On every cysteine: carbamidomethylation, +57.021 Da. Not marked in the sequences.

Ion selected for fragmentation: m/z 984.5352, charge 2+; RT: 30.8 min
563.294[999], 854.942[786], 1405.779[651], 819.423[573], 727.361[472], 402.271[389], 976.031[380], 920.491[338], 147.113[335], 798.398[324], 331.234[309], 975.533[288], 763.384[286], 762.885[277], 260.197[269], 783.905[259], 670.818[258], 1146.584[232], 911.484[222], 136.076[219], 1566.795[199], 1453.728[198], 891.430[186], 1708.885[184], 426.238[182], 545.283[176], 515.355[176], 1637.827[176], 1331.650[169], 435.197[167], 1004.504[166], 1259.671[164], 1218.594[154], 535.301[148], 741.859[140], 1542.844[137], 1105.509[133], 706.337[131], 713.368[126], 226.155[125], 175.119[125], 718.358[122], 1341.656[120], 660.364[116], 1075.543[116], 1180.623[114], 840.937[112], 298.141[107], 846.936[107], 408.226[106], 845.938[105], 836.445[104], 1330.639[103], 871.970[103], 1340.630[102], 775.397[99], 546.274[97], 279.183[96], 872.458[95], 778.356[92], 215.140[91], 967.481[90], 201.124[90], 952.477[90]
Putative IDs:
* KPAEHPKYEEMIIAAIK [very high]
Molecular formula: C90H146N22O25S
Theoretical neutral mass: 1967.0550 Da
Backbone bonds with an ion: 12 of 16
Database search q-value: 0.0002
Precursor neutral mass: 1967.056 Da
Fragment matches: 136.076 = immonium Y; 147.113 = y1; 226.155 = b2; 260.197 = y2; 279.183 = b3-H2O; 298.141 = int. PAE; 331.234 = y3; 402.271 = y4; 408.226 = b4-H2O; 426.238 = b4; 435.197 = int. PAEH; 515.355 = y5; 535.301 = a5; 545.283 = b5-H2O; 546.274 = b5-NH3; 563.294 = b5; 670.818 = b11^2+; 718.358 = b12-H2O^2+; 727.361 = b12^2+; 775.397 = b13-NH3^2+; 783.905 = b13^2+; 819.423 = b14^2+; 836.445 = y14^2+; 845.938 = b15-H2O^2+; 854.942 = b15^2+; 871.970 = y15^2+; 911.484 = b16^2+; 920.491 = y16^2+; 975.533 = precursor-H2O^2+; 976.031 = precursor-NH3^2+; 1180.623 = y10; 1340.630 = b11; 1405.779 = y12; 1453.728 = b12; 1542.844 = y13; 1566.795 = b13; 1637.827 = b14; 1708.885 = b15

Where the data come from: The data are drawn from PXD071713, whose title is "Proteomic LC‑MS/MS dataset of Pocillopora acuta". Sample origin: Pocillopora acuta. The proteins were cleaved with trypsin. Mass spectrometer Q Exactive HF, fragmentation HCD.